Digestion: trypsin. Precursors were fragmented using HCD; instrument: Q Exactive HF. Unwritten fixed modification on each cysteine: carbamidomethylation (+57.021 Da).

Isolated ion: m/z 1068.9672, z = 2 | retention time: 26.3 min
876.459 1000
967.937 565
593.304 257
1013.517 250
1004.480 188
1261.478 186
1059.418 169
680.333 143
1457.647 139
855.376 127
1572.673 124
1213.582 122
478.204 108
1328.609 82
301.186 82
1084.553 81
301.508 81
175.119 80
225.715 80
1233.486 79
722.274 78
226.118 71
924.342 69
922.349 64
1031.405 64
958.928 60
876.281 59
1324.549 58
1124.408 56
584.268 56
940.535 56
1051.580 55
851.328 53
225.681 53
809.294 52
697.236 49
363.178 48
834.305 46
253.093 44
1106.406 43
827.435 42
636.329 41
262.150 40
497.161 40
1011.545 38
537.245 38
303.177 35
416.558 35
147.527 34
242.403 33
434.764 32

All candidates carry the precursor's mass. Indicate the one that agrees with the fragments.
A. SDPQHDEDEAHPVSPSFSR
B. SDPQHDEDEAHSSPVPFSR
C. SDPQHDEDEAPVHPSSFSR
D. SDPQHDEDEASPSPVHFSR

Best fit: A

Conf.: high
Explained peaks: 175.119 (y1) | 226.118 (internal PQ) | 253.093 (internal HD) | 262.150 (y2) | 363.178 (internal PQH) | 478.204 (internal DPQH) | 497.161 (internal HDED) | 593.304 (y5) | 680.333 (y6) | 722.274 (internal PQHDED) | 809.294 (b7) | 855.376 (y15++) | 876.459 (y8) | 924.342 (b8) | 958.928 (y17-H2O++) | 967.937 (y17++) | 1013.517 (y9) | 1084.553 (y10) | 1106.406 (b10-H2O) | 1124.408 (b10) | 1213.582 (y11) | 1261.478 (b11) | 1328.609 (y12) | 1457.647 (y13) | 1572.673 (y14)